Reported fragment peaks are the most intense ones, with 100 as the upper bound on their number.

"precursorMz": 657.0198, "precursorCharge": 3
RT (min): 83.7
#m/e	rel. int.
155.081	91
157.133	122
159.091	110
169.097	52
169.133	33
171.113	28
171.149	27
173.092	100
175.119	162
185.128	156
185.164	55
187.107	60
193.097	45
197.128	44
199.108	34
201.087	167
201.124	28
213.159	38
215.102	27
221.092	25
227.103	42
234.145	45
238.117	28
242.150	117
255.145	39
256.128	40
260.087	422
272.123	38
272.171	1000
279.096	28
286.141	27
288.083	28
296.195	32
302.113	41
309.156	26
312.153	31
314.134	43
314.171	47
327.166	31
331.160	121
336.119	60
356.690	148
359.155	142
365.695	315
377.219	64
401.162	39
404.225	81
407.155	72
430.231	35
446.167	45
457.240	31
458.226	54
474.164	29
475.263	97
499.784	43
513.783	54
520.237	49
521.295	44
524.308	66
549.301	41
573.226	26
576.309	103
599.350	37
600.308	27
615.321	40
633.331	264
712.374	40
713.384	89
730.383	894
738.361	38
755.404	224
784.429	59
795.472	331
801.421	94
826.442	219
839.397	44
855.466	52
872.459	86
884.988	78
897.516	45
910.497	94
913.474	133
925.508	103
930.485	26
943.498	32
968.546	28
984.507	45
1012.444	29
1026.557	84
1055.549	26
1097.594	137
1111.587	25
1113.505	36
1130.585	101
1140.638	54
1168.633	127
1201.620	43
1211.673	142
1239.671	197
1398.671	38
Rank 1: AELSGLRADLAAAPGTAASAR
Probability correct: 99%
Competing matches: nothing close
Modifications: none; Molecular formula: C82H141N27O29; Error: -0.6 ppm; Explained intensity: 43%; Bonds covered: 13 of 20; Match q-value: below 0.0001; Neutral mass: 1968.038 Da; Residues whose order the peaks leave open: A1-E2, S4-G5, L6-D9, A18-A20
Peaks accounted for:
173.092: a2
175.119: y1
201.087: b2
238.117: int(PGT-H2O)
256.128: int(PGT)
314.171: b3
327.166: int(APGT)
331.160: int(TAAS)
356.690: y8-H2O²⁺
365.695: y8²⁺
404.225: y4
430.231: a5
457.240: b9²⁺
458.226: b5
475.263: y5
513.783: b10²⁺
549.301: b11²⁺
576.309: y6
615.321: y7-H2O
633.331: y7
712.374: y8-H2O
730.383: y8
801.421: y9
872.459: y10
884.988: y19²⁺
913.474: b9
943.498: y11
1026.557: b10
1097.594: b11
1140.638: a12
1168.633: b12
1211.673: a13
1239.671: b13
Probable co-eluting peptide: SGDVVLGDDWVAPHSTVSK/3 at m/z 656.99, with y2 234.145, b3 260.087, b4 359.155, y5 521.295, y7 755.404, y8 826.442, y9 925.508, y10 1111.587, y13 1398.671

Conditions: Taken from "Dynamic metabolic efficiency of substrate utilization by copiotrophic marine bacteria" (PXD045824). The study's record names Alteromonas macleodii and Ruegeria pomeroyi DSS-3. Conditions of this sample: strain: DSS-3; material: cells; medium: acetate. Proteins were subjected to digestion with trypsin. MS instrument: Orbitrap Fusion.